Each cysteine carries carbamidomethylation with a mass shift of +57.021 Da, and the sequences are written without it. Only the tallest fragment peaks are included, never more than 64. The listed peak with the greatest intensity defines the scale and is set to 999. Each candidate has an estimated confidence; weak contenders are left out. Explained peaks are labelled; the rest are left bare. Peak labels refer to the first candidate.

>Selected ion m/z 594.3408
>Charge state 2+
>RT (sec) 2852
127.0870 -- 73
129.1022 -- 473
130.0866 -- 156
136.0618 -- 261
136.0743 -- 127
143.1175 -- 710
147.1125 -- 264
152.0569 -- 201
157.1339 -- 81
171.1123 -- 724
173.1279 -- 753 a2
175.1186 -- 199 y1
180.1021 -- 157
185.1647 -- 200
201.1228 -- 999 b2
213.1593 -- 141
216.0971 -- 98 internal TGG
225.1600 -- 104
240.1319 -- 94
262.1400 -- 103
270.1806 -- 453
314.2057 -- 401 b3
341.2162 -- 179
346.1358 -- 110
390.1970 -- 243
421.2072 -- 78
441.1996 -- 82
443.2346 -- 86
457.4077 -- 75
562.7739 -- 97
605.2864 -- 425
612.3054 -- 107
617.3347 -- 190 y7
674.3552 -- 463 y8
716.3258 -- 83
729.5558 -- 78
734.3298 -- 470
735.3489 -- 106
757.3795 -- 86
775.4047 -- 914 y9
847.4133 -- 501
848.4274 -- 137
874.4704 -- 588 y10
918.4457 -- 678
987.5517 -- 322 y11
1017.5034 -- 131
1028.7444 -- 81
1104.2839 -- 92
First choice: TVIVTGGGTGIGR
Assignment confidence: confident, 99%
Mods: none
Chemical formula: C50H90N16O17
Monoisotopic mass: 1186.6670 Da
Share of listed intensity explained: 37%
Cleavages seen: 6 of 12
Protein: Short-chain dehydrogenase/reductase (Rmet_3982, Q1LG76)

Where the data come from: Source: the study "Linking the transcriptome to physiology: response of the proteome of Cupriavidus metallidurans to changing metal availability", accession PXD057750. The sample analysed here came from Cupriavidus metallidurans CH34. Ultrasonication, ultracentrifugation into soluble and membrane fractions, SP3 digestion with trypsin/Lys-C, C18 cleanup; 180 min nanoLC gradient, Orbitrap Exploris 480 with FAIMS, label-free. Sample details: medium: Tris-buffered mineral salt medium with sodium gluconate. Proteolysis: trypsin. The measurements used Orbitrap Exploris 480 as the mass spectrometer and HCD for fragmentation.